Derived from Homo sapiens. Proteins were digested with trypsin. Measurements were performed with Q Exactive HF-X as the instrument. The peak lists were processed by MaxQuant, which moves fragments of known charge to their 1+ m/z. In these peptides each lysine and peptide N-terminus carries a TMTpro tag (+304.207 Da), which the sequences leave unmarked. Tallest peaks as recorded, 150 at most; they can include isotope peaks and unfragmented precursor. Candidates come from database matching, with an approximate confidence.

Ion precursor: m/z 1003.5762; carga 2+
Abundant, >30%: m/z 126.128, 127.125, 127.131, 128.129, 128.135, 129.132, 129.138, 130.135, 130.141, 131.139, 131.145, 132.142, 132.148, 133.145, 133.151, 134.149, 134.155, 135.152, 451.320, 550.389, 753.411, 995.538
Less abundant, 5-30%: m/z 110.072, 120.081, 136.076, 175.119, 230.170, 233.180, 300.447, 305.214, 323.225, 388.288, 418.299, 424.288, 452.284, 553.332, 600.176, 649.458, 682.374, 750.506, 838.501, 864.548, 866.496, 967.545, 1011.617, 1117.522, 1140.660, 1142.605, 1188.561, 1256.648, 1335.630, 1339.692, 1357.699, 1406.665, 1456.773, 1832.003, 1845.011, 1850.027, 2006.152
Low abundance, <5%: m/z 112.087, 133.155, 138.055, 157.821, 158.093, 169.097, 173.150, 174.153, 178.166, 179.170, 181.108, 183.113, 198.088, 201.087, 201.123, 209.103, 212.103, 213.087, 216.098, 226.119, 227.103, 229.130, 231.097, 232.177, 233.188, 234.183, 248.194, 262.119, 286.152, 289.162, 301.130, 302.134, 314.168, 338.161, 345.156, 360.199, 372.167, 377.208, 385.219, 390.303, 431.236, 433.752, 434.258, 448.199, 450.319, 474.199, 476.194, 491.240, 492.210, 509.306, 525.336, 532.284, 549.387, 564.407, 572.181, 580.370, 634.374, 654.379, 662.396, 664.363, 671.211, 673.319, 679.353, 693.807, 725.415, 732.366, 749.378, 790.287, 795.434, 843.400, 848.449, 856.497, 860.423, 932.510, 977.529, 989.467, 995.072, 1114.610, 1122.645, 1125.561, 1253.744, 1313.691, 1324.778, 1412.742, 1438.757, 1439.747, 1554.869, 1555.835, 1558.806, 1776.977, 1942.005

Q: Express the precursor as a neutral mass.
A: 2005.138 Da, found by subtracting 1.00728 from the m/z and multiplying the difference by 2.

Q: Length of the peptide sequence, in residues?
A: 12 residues in total.

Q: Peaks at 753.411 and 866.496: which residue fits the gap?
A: They sit 113.085 apart, and that matches leucine or isoleucine (L/I) (residue mass 113.084).

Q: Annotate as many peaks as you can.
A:
451.320 y1 +K
550.389 y2 +V
649.458 y3 +V
750.506 y4 +T
864.548 y5 +N
1011.617 y6 +F
1140.660 y7 +E
1253.744 y8 +L
1324.778 y9 +A
1554.869 y11 +TE
452.284 b1 +F
553.332 b2 +T
682.374 b3 +E
753.411 b4 +A
866.496 b5 +L
995.538 b6 +E
1142.605 b7 +F
1256.648 b8 +N
1357.699 b9 +T
1456.773 b10 +V
1555.835 b11 +V
1122.645 y7-H2O
664.363 b3-H2O
977.529 b6-H2O
1339.692 b9-H2O
1438.757 b10-H2O
424.288 a1
525.336 a2
654.379 a3
725.415 a4
838.501 a5
967.545 a6
1114.610 a7
995.072 precursor-NH3(2+)
2006.152 precursor
183.113 internal TV-H2O
198.088 internal NT-H2O
201.087 internal EA
201.123 internal TV
213.087 internal TE-H2O
216.098 internal NT
231.097 internal TE
262.119 internal FN
302.134 internal TEA
492.210 internal EFNT
120.081 F immonium
305.214 tag ion
126.128 reporter
127.125 reporter
127.131 reporter
128.129 reporter
128.135 reporter
129.132 reporter
129.138 reporter
130.135 reporter
130.141 reporter
131.139 reporter
131.145 reporter
132.142 reporter
132.148 reporter
133.145 reporter
133.151 reporter
133.155 reporter
134.149 reporter
134.155 reporter
135.152 reporter

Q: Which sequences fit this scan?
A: FTEALEFNTVVK
Confidence: secure, 99%

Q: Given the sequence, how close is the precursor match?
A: Theoretical m/z = 1003.5763, thus error = -0.1 ppm.

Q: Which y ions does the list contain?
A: y1, y2, y3, y4, y5, y6, y7, y8, y9 and y11.

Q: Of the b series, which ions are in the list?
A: b1, b2, b3, b4, b5, b6, b7, b8, b9, b10 and b11.